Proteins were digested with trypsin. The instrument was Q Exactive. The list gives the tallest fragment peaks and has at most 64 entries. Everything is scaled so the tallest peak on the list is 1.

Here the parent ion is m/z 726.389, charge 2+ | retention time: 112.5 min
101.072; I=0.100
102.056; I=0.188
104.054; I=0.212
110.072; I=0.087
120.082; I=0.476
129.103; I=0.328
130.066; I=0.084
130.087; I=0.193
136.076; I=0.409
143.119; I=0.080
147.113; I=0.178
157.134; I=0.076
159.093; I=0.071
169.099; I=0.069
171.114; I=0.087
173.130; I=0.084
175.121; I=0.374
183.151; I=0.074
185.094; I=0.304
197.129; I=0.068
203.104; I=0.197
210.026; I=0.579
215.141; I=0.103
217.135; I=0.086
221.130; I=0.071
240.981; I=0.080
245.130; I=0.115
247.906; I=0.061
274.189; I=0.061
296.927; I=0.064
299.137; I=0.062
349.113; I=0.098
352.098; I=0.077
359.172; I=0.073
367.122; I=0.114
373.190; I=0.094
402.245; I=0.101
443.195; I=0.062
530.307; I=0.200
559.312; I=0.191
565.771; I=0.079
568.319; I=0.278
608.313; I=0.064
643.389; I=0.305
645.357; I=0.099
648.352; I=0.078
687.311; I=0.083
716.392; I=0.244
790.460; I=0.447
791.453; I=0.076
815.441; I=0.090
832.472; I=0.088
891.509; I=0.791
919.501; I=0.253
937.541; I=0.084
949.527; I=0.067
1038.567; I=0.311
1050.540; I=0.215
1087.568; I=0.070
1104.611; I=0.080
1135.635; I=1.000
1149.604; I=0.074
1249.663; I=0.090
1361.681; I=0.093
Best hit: TTNPFTFLQQVR (firm)
Intensity explained: 52%
Bond coverage: 10 of 11
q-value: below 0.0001
Observed mass: 1450.763 Da
Peak labels:
- y1 +R, 175.121
- y2 +V, 274.189
- y3 +Q, 402.245
- y4 +Q, 530.307
- y5 +L, 643.389
- y6 +F, 790.460
- y7 +T, 891.509
- y8 +F, 1038.567
- y9 +P, 1135.635
- y9++, 568.319
- y10 +N, 1249.663
- b2 +TT, 203.104
- b9, 1050.540
- y9-H2O++, 559.312
- b2-H2O, 185.094
- b3-H2O, 299.137
- int PF-CO, 217.135
- int PF, 245.130
- int NPF, 359.172
- imm Q, 101.072
- imm F, 120.082